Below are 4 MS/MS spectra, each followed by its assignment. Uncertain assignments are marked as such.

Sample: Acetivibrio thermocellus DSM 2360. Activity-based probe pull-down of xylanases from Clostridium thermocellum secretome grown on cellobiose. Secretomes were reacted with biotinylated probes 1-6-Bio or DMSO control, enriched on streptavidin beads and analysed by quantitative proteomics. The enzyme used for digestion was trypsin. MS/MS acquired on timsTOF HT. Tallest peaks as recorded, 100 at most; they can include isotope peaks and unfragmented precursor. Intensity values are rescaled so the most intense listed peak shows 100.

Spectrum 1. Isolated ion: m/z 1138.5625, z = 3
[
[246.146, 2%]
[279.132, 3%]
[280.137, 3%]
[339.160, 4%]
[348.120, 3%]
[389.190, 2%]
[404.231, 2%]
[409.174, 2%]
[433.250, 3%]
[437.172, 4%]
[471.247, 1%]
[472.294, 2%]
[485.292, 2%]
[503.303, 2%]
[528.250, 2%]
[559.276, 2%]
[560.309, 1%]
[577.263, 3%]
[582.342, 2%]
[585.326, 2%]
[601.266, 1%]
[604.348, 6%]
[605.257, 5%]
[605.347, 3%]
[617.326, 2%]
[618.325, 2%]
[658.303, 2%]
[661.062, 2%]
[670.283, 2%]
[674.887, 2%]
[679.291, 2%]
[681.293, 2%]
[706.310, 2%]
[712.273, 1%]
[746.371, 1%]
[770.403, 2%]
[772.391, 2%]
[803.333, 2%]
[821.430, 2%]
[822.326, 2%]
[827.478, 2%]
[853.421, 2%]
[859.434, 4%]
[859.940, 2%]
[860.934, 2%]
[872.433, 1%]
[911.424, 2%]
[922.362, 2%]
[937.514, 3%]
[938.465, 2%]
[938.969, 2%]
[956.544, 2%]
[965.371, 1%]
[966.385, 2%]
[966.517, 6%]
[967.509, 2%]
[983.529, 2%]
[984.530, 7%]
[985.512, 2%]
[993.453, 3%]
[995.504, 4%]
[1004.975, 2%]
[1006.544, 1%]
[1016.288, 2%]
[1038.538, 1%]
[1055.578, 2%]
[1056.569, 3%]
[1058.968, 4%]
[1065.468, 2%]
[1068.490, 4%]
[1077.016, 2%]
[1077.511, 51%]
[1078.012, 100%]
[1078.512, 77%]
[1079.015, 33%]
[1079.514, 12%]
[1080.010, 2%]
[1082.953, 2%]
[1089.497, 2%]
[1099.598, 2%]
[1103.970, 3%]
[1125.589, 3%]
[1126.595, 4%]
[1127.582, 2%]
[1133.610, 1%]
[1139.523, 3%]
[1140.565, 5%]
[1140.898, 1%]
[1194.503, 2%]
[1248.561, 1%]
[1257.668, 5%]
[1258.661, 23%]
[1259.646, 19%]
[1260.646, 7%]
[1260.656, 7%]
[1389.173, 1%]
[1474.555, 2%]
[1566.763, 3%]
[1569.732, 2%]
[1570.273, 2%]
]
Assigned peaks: nothing assigned
Possible peptides: unidentified
Observed mass: 3412.666 Da

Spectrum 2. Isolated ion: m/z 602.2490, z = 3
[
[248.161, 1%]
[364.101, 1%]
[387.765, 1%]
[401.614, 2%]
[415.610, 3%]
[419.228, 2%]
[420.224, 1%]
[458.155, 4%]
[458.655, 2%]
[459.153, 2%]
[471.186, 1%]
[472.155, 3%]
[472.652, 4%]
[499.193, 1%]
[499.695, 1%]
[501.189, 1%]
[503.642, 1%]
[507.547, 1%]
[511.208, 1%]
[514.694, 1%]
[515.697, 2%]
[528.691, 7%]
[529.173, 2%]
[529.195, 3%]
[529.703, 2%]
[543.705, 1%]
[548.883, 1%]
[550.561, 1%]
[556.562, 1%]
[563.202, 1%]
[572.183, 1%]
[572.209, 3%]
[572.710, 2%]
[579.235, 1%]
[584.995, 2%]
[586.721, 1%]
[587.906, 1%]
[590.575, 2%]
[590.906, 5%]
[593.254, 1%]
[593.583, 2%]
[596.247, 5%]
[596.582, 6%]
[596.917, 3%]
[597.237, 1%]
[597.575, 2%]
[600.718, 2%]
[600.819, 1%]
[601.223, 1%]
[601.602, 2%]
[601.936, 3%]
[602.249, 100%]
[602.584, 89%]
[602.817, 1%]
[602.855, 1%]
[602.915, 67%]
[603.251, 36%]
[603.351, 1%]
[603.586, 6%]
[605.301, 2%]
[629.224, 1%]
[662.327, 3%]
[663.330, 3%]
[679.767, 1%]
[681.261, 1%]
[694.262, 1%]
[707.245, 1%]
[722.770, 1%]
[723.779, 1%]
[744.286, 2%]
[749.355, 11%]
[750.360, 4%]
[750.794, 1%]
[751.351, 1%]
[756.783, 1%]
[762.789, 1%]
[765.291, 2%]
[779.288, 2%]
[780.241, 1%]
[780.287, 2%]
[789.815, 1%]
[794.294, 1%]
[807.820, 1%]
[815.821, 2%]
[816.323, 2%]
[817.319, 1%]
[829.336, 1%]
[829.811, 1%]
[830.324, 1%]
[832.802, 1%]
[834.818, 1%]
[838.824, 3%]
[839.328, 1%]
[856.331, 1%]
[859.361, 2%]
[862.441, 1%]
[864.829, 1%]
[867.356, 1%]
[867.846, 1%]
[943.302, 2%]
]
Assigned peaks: nothing assigned
Possible peptides: no confident match
Observed mass: 1803.725 Da

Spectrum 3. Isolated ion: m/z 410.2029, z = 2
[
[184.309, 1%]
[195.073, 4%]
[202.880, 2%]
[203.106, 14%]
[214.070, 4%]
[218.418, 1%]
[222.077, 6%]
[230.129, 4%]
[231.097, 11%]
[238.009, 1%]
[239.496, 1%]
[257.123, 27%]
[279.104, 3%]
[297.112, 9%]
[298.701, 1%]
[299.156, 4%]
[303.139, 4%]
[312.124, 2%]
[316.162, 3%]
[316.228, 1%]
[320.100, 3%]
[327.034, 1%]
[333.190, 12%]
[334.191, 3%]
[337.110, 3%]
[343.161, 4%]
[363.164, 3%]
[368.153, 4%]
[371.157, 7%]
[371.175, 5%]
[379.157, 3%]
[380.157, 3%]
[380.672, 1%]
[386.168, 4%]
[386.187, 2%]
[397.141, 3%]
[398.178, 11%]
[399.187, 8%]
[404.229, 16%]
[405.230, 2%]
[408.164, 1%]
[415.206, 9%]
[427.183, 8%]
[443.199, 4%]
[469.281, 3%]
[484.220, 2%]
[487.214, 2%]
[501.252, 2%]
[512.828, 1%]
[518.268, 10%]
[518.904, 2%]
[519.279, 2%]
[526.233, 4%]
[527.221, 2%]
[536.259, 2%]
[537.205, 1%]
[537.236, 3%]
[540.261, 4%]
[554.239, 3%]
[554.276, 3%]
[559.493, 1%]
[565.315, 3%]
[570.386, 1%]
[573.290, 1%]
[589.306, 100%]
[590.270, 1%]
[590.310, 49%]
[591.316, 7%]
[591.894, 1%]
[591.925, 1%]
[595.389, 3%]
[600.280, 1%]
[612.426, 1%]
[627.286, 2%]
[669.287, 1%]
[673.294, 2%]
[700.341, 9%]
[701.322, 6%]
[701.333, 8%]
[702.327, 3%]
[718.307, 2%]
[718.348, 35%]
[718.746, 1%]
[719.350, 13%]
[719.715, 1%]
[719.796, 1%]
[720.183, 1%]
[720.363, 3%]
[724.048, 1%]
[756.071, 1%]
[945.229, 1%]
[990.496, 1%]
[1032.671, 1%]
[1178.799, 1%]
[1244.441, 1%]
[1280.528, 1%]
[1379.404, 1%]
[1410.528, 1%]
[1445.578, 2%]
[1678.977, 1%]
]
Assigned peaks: 589.306 y5, 590.310 y5+i, 718.348 y6, 257.123 int(ANA), 404.229 y3, 203.106 a2, 719.350 y6+i, 333.190 y2, 231.097 b2, 518.268 y4, 700.341 y6-H2O, 591.316 y5+2i, 701.322 y6-NH3, 386.168 int(EANA), 443.199 int(ANAW), 702.327 y6-NH3+i, 316.162 y2-NH3, 334.191 y2+i, 501.252 y4-NH3, 487.214 b5, 405.230 y3+i, 673.294 b6
Possible peptides:
1) TEANAWK | 99%
Modifications: none | Elemental formula: C36H54N10O12 | Share of listed intensity explained: 63% | Bond coverage: 6 of 6 | From protein: Streptavidin (P22629) | Protein positions: 139-145 | Observed mass: 818.391 Da | Specificity: one end was not made by the enzyme

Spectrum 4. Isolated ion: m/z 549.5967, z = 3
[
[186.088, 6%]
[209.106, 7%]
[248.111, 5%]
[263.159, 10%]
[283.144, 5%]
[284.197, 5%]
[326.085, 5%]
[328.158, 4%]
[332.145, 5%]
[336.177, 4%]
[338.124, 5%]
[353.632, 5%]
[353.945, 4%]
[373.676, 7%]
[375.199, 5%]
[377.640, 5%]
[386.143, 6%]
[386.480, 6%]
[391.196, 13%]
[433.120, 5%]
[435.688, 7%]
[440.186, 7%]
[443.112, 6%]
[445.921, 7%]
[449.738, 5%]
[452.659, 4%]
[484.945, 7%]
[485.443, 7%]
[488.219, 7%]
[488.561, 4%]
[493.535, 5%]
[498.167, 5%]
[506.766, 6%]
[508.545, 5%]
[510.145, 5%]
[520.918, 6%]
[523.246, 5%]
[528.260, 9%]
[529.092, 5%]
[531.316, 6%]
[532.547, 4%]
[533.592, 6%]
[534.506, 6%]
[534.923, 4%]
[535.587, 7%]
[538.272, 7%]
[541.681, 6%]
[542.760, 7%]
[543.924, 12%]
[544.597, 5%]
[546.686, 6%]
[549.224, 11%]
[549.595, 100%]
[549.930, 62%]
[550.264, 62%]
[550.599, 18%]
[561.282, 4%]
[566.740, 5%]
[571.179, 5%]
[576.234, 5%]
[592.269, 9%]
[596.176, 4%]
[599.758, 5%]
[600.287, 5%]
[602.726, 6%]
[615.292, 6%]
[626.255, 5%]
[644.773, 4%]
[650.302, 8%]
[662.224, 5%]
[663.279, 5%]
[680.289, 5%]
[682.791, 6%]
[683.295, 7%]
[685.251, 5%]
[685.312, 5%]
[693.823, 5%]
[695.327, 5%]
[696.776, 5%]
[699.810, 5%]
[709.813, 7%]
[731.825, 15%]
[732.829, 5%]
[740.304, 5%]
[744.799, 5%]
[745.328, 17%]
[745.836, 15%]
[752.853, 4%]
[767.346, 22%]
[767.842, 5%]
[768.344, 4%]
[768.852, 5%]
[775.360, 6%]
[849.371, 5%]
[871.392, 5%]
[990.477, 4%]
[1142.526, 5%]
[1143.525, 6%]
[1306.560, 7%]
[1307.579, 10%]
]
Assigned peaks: nothing assigned
Possible peptides: none found
Observed mass: 1645.768 Da